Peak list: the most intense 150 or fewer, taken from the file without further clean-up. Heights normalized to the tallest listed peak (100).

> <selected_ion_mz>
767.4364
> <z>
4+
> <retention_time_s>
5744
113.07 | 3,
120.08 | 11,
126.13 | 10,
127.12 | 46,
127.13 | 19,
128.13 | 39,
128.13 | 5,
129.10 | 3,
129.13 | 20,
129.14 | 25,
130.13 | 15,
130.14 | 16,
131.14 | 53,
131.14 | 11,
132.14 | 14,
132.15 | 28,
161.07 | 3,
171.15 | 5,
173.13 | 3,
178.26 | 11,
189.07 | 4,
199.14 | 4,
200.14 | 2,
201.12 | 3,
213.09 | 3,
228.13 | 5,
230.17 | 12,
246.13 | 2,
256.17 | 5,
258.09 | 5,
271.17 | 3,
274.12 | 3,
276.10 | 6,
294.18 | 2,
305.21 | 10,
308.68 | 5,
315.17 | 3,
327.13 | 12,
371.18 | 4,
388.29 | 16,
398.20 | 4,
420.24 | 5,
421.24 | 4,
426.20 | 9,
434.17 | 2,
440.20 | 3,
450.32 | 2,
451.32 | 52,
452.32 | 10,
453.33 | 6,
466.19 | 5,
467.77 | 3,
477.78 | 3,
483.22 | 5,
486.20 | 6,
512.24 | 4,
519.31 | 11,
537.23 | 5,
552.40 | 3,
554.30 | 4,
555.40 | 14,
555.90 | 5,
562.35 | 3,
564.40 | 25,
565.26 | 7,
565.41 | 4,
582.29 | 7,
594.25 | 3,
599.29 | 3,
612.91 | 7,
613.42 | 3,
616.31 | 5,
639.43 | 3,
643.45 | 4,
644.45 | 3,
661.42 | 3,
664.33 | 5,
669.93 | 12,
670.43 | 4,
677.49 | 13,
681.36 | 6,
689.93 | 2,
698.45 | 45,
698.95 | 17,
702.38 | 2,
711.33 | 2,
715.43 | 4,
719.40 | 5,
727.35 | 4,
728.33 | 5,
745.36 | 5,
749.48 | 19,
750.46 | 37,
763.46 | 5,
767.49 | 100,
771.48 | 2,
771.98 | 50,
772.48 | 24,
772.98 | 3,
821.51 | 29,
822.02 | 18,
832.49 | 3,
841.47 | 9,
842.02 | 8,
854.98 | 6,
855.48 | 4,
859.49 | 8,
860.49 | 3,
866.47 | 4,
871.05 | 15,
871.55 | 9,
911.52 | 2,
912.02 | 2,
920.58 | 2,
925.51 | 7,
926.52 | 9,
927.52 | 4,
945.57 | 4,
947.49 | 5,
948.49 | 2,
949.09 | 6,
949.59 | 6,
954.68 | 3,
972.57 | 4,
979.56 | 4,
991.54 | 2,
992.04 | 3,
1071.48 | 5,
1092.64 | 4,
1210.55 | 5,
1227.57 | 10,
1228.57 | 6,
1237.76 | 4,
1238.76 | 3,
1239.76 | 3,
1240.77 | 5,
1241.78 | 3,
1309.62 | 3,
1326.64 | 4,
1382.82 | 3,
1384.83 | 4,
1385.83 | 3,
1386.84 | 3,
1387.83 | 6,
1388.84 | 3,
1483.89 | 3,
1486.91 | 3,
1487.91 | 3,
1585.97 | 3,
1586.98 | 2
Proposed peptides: {"GMSLNLEPDNVGVVVFGNDK(tmtpro)LIK(tmtpro)": "near certain, 99%"}
Mods: a TMTpro tag on K20 and a TMTpro tag on K23
Molecular formula: C125[13C]14H230N30[15N]4O40S
Calculated mass: 3065.7080 Da
Precursor mass error: +2.8 ppm
From protein: ATP synthase F(1) complex subunit alpha, mitochondrial (Atp5f1a, Q03265)
Residues: 104-126
Organism: Mus musculus
Precursor neutral mass: 3065.716 Da
Residues whose order the peaks leave open: G1-M2, L4-L6, P8-N10
What each peak is:
ion	m/z
y1+	451.32
y2+	564.40
y3+	677.49
y4++	555.40
y5++	612.91
y6++	669.93
y7++	698.45
y8++	771.98
y9++	821.51
y10++	871.05
y12++	949.09
b2+	189.07
b3+	276.10
b6+	616.31
b7+	745.36
b10+	1071.48
b12+	1227.57
b13+	1326.64
y6-NH3++	661.42
y7-NH3++	689.93
y8-NH3++	763.46
b3-H2O+	258.09
b4-H2O+	371.18
b5-NH3+	486.20
b6-NH3+	599.29
b7-H2O+	727.35
b7-NH3+	728.33
b12-NH3+	1210.55
b13-NH3+	1309.62
a2+	161.07
int VV-CO	171.15
int SL-CO	173.13
int VV	199.14
int LN-CO	200.14
int SL	201.12
int PD	213.09
int LN	228.13
int VGV	256.17
int SLN	315.17
int PDN	327.13
int PDNV	426.20
int FGND	434.17
int PDNVG	483.22
int PDNVGV	582.29
int GNDK(tmtpro)	719.40
F immonium	120.08
cleaved tag	305.21
reporter ion	126.13
reporter ion	127.12
reporter ion	127.13
reporter ion	128.13
reporter ion	128.13
reporter ion	129.13
reporter ion	129.14
reporter ion	130.13
reporter ion	130.14
reporter ion	131.14
reporter ion	131.14
reporter ion	132.14
reporter ion	132.15
y1+ M+1	452.32
y1+ M+2	453.33
y4++ M+1	555.90
y2+ M+1	565.41
y5++ M+1	613.42
y6++ M+1	670.43
y7++ M+1	698.95
y8++ M+1	772.48
y8++ M+2	772.98
y9++ M+1	822.02
y10++ M+1	871.55
y12++ M+1	949.59
b12+ M+1	1228.57

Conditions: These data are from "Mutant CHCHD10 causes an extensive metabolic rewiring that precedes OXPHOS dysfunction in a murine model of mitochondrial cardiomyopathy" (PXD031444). The sample was obtained from Mus musculus. Protease: trypsin. The instrument was Orbitrap Fusion Lumos, and the fragmentation method was HCD.